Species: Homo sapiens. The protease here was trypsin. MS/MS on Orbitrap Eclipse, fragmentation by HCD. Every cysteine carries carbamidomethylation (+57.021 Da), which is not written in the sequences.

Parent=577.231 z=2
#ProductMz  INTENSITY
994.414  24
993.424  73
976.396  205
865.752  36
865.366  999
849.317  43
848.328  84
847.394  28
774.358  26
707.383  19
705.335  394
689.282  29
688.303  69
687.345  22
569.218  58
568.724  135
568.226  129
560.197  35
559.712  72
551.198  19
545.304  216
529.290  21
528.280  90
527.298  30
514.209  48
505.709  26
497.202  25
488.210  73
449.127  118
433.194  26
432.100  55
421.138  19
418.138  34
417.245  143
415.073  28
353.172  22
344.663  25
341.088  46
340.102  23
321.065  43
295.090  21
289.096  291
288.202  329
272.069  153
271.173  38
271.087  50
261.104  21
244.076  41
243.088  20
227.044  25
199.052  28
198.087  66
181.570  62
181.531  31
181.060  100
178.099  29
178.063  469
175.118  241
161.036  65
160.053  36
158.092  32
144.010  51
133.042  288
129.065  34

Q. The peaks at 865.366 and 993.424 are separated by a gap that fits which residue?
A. The two peaks differ by 128.058; this matches glutamine (Q), residue mass 128.059.

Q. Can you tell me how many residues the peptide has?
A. 8 amino acid residues.

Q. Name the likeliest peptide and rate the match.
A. CQCCQELR (prob. 0.99)

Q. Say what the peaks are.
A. 133.042 a1, 158.092 y1-NH3, 175.118 y1, 261.104 a2, 271.087 b2-H2O, 271.173 y2-NH3, 272.069 b2-NH3, 288.202 y2, 289.096 b2, 353.172 y5 2+, 417.245 y3, 418.138 int. CQE, 432.100 b3-NH3, 449.127 b3, 488.210 y7-H2O 2+, 527.298 y4-H2O, 528.280 y4-NH3, 545.304 y4, 568.226 p-H2O 2+, 568.724 p-H2O 2+ iso1, 688.303 y5-NH3, 705.335 y5, 865.366 y6, 976.396 y7-NH3, 993.424 y7

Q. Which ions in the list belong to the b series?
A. b2 and b3.